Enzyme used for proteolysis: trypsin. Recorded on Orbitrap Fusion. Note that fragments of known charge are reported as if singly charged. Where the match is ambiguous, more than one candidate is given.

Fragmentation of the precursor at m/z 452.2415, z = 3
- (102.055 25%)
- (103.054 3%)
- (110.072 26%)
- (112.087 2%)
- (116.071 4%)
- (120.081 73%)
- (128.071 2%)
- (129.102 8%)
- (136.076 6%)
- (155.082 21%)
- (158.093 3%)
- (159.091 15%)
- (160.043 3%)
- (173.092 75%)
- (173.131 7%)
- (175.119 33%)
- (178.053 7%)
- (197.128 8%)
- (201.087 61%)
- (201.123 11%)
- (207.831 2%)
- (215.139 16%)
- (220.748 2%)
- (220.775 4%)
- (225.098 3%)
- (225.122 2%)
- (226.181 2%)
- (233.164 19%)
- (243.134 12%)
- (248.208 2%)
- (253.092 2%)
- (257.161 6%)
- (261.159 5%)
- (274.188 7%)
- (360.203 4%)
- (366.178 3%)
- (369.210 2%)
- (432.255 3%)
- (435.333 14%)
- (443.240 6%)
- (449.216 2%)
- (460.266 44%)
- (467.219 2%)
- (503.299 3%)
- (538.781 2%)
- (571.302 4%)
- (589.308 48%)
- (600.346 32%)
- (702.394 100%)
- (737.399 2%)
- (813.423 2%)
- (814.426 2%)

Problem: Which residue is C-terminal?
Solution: Arginine (R).

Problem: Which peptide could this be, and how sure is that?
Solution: FLELDHPATGVR
Probability: 99%
Other possibilities: none close

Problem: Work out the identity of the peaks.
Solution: Imm-E (102.055) | Imm-H (110.072) | Imm-R-NH3 (112.087) | Imm-F (120.081) | y1-NH3 (158.093) | y1 (175.119) | a2 (233.164) | y2-NH3 (257.161) | b2 (261.159) | y2 (274.188) | y7-H2O^2 (360.203) | internal LDH (366.178) | y7^2 (369.210) | y4 (432.255) | y5 (503.299) | y10-H2O^2 (538.781) | y6 (600.346) | y7 (737.399)